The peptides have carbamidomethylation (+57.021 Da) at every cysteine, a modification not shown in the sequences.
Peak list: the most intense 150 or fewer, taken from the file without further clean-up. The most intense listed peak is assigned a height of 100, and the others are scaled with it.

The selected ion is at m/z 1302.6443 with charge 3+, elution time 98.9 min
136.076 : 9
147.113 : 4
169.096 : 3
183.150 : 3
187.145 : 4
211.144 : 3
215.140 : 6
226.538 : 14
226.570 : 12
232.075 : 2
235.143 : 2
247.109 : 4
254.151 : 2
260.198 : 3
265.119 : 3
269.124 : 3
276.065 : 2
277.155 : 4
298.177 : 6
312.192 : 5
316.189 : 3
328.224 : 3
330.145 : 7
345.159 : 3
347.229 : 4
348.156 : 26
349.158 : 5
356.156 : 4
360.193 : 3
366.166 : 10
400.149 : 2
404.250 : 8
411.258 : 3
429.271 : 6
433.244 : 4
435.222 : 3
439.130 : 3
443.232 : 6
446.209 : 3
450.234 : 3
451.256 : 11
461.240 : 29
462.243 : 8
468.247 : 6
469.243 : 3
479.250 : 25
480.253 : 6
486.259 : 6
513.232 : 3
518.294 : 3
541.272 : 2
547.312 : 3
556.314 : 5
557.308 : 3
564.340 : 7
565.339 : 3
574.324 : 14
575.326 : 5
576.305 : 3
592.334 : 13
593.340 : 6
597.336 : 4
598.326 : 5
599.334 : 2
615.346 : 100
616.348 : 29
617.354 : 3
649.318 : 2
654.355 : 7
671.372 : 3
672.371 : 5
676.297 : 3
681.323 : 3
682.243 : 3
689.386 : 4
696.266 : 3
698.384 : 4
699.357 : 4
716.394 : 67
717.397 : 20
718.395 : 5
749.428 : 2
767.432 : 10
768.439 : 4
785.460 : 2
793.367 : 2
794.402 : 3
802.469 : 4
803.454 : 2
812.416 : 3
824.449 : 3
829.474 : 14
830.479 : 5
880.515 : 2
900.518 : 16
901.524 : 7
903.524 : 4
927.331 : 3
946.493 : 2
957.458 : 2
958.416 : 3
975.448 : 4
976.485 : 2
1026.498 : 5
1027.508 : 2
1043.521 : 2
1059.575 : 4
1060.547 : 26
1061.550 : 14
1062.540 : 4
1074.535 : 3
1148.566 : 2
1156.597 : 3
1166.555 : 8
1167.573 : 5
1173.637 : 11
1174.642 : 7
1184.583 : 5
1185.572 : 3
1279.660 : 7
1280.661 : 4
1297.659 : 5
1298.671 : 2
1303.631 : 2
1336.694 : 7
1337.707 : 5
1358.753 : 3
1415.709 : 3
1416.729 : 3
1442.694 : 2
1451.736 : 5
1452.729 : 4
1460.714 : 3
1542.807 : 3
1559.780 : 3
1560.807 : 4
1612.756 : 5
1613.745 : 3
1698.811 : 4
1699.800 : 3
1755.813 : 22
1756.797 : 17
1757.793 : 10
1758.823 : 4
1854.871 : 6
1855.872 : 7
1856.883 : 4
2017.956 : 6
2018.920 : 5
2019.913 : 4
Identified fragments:
y1: 147.113
y2: 260.198
y3: 347.229
y4: 404.250
y5: 518.294
y6: 615.346
y7: 716.394
y8: 829.474
y9: 900.518
y10: 1060.547
y11: 1173.637
y12: 1336.694
y13: 1451.736
y16: 1755.813
y17: 1854.871
y18: 2017.956
b2: 265.119
b3: 366.166
b4: 479.250
b5: 592.334
b6: 689.386
b7: 802.469
b8: 903.524
b13: 1358.753
y6-H2O: 597.336
y6-NH3: 598.326
y7-H2O: 698.384
y10-NH3: 1043.521
y11-NH3: 1156.597
b2-H2O: 247.109
b3-H2O: 348.156
b4-H2O: 461.240
b5-H2O: 574.324
b6-H2O: 671.372
b10-H2O: 1059.575
a4: 451.256
a5: 564.340
internal-PA: 169.096
internal-IP-CO: 183.150
internal-TI-CO: 187.145
internal-IP: 211.144
internal-TI: 215.140
internal-CA: 232.075
internal-PNG: 269.124
internal-CD: 276.065
internal-IY: 277.155
internal-TTI-H2O: 298.177
internal-PIT: 312.192
internal-TTI: 316.189
internal-TII: 328.224
internal-LCA: 345.159
internal-PNGS: 356.156
internal-TTII: 429.271
internal-IYVG: 433.244
internal-GTIY: 435.222
internal-CDY: 439.130
internal-CALT: 446.209
internal-PNGSL: 469.243
internal-PITSS: 486.259
immonium Y: 136.076
b3-H2O isotope: 349.158
b4-H2O isotope: 462.243
b4 isotope: 480.253
a5 isotope: 565.339
b5-H2O isotope: 575.326
b5 isotope: 593.340
y6-NH3 isotope: 599.334
y6 isotope: 616.348
y6 2nd isotope: 617.354
y7 isotope: 717.397
y7 2nd isotope: 718.395
y8 isotope: 830.479
y9 isotope: 901.524
y10 isotope: 1061.550
y11 isotope: 1174.642
y12 isotope: 1337.707
y13 isotope: 1452.729
y17 isotope: 1855.872
y17 2nd isotope: 1856.883
Peptide: YTTIIPITSSPAIGSDGTIYVGSCDYLCALTPNGSLK
How sure: 99%
PTMs: only the fixed ones; Calculated mass: 3904.9115 Da; Error: -0.1 ppm; Share of listed intensity explained: 71%; Measured neutral mass: 3904.911 Da

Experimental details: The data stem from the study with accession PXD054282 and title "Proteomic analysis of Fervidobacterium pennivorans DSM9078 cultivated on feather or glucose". Source species: Fervidobacterium pennivorans DSM 9078. Conditions of this sample: strain: DSM 9078; genome: CP003260. Protease for the digest: trypsin. MS used: Orbitrap Exploris 480.